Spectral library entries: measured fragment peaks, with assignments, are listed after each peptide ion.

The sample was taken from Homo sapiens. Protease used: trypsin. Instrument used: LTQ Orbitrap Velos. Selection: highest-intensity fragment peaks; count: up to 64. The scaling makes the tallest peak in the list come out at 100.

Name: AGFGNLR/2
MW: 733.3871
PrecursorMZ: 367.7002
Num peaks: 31
70.066 2
72.082 1
86.097 20 Imm-L/I
101.060 2
101.071 8 a2
112.088 2 Imm-R-NH3
113.072 1
120.081 100 Imm-F
127.087 1
129.066 9 b2
156.113 1
158.092 5 y1-NH3
171.101 2
172.072 2 int(GN)
175.119 21 y1
177.102 14 int(GF-CO)
183.112 2
191.117 2
200.139 1
205.097 4 int(GF)
271.177 4 y2-NH3
288.202 5 y2
303.670 2 y5^2+
319.142 2 int(FGN)
385.217 2 y3-NH3
402.245 5 y3
425.214 2
442.243 2 y4-NH3
459.267 36 y4
606.333 4 y5
663.356 4 y6
Posterior probability: 0.99

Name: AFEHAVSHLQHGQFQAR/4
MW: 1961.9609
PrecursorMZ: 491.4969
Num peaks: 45
136.075 8
149.074 8
158.091 15 y1-NH3
167.080 8
173.128 7
175.119 63 y1
181.108 12 int(HA-CO)
181.138 7
191.117 63 a2
199.108 8
208.953 29
209.102 17 int(HA)
210.949 10
219.112 18 b2
221.103 44
223.154 10
225.097 30 int(SH)
227.102 13
246.156 11 y2
249.098 52 int(EH-H2O)
267.108 30 int(EH)
279.133 13
312.177 10
320.135 12 int(EHA-H2O)
320.919 18
323.144 8 int(QHG)
338.144 31 int(EHA)
357.186 10 y3-NH3
374.214 33 y3
395.205 12 int(HAVS)
411.246 18
422.213 39 y7^2+
485.211 10 b4
521.284 43 y4
524.331 15
543.292 11
603.307 12
611.363 31
649.338 16 y5
706.362 100 y6
739.884 12 y13^2+
764.384 43
765.413 11
843.415 77 y7
971.476 15 y8
Posterior probability: 0.99

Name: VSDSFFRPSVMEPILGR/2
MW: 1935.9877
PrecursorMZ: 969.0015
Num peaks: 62
136.075 4
157.096 4 int(PS-CO)
158.092 13 y1-NH3
171.111 4 int(LG)
172.059 23
175.119 34 y1
181.096 4
183.148 16 int(PI-CO)
185.092 4 int(PS)
187.107 6 b2
211.144 9 int(PI)
215.114 5 y2-NH3
229.116 4
231.096 4
232.141 8 y2
235.105 5 int(SF)
240.165 4
241.081 8
243.133 4
259.091 34
272.086 4
282.145 5
301.102 33
304.171 5
328.198 6 y3-NH3
367.137 7
371.154 6 b4-H2O
373.151 5
389.163 5 b4
430.145 55
500.250 14
536.234 5 b5
537.314 5
538.331 17 y5-NH3
543.227 40
555.281 6
555.360 80 y5
591.253 14
614.266 39
621.267 6
684.400 16 y6
685.306 8
706.287 14
809.438 5 y14-H2O^2+
815.448 9 y7
818.437 100 y14^2+
819.425 7
839.405 18 b7
843.369 6
845.600 5
875.946 6 y15^2+
922.539 6
959.996 8 parent-H2O^2+
960.494 24 parent-NH3^2+
1001.551 7 y9
1098.600 84 y10
1237.682 7 y11-NH3
1354.643 23 a12
1382.646 39 b12
1384.737 14 y12-NH3
1421.012 6
1564.776 17
Posterior probability: 0.99

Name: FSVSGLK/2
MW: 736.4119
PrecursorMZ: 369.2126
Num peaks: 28
72.082 9 Imm-V
84.081 4 Imm-K-NH3
86.097 10 Imm-L/I
103.055 2
120.081 100 Imm-F
129.102 7 y1-H2O
130.086 7 y1-NH3
143.118 2
147.113 12 y1
159.113 5 int(SV-CO)
162.091 7
187.108 4 int(SV)
207.112 10 a2
217.097 2 b2-H2O
226.118 3 int(VSG-H2O)
235.108 2 b2
244.129 2 int(VSG)
255.170 1
258.144 1 int(SGL)
260.196 3 y2
313.151 3
317.218 5 y3
329.218 2
331.161 1 int(SVSG)
404.249 9 y4
416.250 1
503.317 4 y5
590.351 5 y6
Posterior probability: 0.99

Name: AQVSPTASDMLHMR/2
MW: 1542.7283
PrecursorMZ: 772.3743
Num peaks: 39
110.072 34 Imm-H
120.080 19
129.065 6
129.102 11
130.085 5
131.081 5 int(AS-CO)
136.075 17
141.065 5 int(AS-H2O)
147.112 6
157.097 5 int(SP-CO)
157.133 5
158.093 4 y1-NH3
159.076 4 int(AS)
166.049 7
171.076 4
171.111 4 int(PT-CO)
175.118 23 y1
183.076 28 b2-NH3
183.112 6
185.091 7 int(SP)
187.107 8 int(VS)
199.107 9 int(PT)
200.103 100 b2
200.139 9
201.123 6
210.123 6
298.141 5
299.170 6 b3
306.159 5 y2
422.167 7
443.218 10 y3
687.345 26 y5
688.338 7
889.400 21 y7
960.445 8 y8
1061.499 11 y9
1062.500 19
1158.543 62 y10
1245.569 22 y11
Posterior probability: 0.99